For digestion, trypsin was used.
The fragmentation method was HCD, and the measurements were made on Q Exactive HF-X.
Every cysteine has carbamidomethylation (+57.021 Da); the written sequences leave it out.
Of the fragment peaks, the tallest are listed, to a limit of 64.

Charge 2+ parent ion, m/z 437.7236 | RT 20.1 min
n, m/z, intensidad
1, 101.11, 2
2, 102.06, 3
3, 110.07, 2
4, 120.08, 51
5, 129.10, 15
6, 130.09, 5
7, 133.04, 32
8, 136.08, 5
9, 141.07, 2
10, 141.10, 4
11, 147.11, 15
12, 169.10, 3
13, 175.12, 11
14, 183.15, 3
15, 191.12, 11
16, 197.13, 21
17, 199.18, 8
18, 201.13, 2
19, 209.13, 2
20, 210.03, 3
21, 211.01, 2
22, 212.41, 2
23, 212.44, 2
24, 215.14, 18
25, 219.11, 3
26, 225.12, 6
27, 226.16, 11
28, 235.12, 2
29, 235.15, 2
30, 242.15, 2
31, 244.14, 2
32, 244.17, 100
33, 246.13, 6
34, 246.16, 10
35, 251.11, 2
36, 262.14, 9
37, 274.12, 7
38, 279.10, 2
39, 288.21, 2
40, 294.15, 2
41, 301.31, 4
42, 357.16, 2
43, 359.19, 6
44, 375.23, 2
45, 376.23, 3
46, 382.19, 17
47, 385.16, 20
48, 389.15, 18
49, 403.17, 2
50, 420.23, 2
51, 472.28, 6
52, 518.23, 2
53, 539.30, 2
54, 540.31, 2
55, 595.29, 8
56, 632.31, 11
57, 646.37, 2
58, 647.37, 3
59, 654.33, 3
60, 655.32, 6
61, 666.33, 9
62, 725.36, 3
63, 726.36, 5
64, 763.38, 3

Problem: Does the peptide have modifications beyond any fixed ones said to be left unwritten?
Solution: No, there is none to report.

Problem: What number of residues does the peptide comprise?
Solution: Number of residues: 7.

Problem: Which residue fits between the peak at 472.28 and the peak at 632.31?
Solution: Here the gap is 160.03, a match for cysteine (C) with carbamidomethylation with its residue mass of 160.03.

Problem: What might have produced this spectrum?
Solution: ELCLDPK (99%)

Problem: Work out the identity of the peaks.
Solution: 244.17 = y2+ | 133.04 = imm(C(cam)) | 385.16 = b3-H2O+ | 215.14 = a2+ | 389.15 = internal CLD | 129.10 = y1-H2O+ | 147.11 = y1+ | 632.31 = y5+ | 226.16 = y2-H2O+ | 359.19 = y3+ | 472.28 = y4+ | 225.12 = b2-H2O+ | 130.09 = y1-NH3+ | 102.06 = a1+ | 101.11 = imm(K) | 403.17 = b3+